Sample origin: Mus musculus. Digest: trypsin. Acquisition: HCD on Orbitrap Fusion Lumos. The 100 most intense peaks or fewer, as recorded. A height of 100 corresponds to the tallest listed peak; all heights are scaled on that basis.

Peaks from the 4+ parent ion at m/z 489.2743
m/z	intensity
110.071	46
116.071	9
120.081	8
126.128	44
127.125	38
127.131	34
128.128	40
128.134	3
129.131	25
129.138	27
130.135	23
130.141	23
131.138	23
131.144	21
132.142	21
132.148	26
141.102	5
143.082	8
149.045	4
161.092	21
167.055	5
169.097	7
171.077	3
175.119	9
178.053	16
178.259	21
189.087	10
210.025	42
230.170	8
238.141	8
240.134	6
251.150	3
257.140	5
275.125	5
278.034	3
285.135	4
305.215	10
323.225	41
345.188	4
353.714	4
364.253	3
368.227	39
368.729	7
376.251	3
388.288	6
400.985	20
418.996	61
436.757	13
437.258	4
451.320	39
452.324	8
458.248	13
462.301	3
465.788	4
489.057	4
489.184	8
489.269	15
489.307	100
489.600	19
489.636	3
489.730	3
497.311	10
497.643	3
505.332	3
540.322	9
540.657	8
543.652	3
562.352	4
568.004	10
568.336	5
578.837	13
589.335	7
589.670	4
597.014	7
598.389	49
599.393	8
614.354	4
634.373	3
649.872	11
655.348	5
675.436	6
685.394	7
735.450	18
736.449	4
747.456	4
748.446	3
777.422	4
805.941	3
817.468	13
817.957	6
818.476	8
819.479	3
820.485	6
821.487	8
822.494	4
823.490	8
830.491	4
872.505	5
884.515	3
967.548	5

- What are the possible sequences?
  (+304.21)-TSM(+15.99)ESLIHHFK(+304.21) - confident, 98%

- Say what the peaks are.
  110.071 -> imm(H), 120.081 -> imm(F), 126.128 -> tag reporter, 127.125 -> tag reporter, 127.131 -> tag reporter, 128.128 -> tag reporter, 128.134 -> tag reporter, 129.131 -> tag reporter, 129.138 -> tag reporter, 130.135 -> tag reporter, 130.141 -> tag reporter, 131.138 -> tag reporter, 131.144 -> tag reporter, 132.142 -> tag reporter, 132.148 -> tag reporter, 305.215 -> cleaved tag, 368.227 -> y3++, 368.729 -> y3++ isotope, 436.757 -> y4++, 437.258 -> y4++ isotope, 451.320 -> y1, 452.324 -> y1 isotope, 598.389 -> y2, 599.393 -> y2 isotope, 735.450 -> y3, 736.449 -> y3 isotope, 872.505 -> y4

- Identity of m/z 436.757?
  At m/z 436.757: y4++, corresponding to the last 4 residues (HHFK), charge 2+.

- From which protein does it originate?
  NADH dehydrogenase [ubiquinone] iron-sulfur protein 2, mitochondrial (Ndufs2, Q91WD5), residues 373 to 383.

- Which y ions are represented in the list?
  y1, y2, y3 and y4.

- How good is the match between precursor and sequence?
  A theoretical m/z of 489.2733 puts the error at +2.1 ppm.